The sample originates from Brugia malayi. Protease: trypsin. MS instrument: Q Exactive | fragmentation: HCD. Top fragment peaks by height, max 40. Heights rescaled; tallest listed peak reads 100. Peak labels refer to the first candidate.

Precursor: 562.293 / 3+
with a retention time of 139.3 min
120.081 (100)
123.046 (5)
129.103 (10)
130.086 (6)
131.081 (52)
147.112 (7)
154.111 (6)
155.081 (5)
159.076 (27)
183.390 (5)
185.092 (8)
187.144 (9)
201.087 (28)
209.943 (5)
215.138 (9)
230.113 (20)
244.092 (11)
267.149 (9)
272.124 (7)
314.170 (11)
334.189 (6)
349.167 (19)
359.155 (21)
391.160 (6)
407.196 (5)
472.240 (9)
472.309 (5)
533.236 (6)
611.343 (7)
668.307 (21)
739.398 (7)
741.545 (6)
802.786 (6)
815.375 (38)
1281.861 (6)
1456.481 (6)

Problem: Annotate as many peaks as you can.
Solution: 147.11 [y1 +K], 407.20 [y3 +EM], 668.31 [y5 +FN], 815.38 [y6 +F], 159.08 [b2 +SA], 230.11 [b3 +A], 359.16 [b4 +E], 472.24 [b5 +I], 129.10 [y1-H2O], 130.09 [y1-NH3], 739.40 [b8-H2O], 131.08 [a2], 187.14 [TL-CO internal], 201.09 [AE internal], 215.14 [TL internal], 244.09 [NE internal], 272.12 [AAE internal], 314.17 [AEI internal], 391.16 [FNE internal], 120.08 [imm(F)]

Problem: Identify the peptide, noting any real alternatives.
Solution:
1. SAAEIIATLFFNEMK: 0.99

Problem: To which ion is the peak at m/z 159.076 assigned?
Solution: The peak at m/z 159.076 is b2: the first 2 residues (SA), charge 1+.